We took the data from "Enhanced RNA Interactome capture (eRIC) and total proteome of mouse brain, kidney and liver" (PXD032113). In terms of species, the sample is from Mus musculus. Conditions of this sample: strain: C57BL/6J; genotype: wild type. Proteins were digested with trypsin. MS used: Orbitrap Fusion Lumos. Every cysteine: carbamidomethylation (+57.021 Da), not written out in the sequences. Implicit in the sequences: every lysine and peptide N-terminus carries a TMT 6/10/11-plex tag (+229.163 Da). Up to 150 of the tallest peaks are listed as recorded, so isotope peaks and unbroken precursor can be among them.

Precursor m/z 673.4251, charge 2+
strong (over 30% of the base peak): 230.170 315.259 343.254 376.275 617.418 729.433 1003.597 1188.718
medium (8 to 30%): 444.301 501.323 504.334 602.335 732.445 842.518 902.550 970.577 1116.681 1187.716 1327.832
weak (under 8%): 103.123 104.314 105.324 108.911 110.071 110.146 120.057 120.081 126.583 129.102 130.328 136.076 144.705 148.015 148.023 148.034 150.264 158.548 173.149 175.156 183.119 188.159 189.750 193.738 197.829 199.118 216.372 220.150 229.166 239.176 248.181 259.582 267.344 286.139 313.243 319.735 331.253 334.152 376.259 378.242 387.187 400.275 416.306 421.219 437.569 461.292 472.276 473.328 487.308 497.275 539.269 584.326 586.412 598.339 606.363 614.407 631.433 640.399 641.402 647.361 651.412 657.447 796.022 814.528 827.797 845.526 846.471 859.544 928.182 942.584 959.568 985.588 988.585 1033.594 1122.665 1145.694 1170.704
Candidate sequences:
1. ITGLDLQK (secure, 99%)
PTMs: only the fixed ones
Matched peaks: 376.275 -> y1, 504.334 -> y2, 617.418 -> y3, 732.445 -> y4, 845.526 -> y5, 902.550 -> y6, 1003.597 -> y7, 343.254 -> b1, 444.301 -> b2, 501.323 -> b3, 614.407 -> b4, 729.433 -> b5, 842.518 -> b6, 970.577 -> b7, 487.308 -> y2-NH3, 985.588 -> y7-H2O, 315.259 -> a1, 416.306 -> a2, 473.328 -> a3, 586.412 -> a4, 814.528 -> a6, 942.584 -> a7, 286.139 -> int. GLD, 387.187 -> int. TGLD, 230.170 -> cleaved tag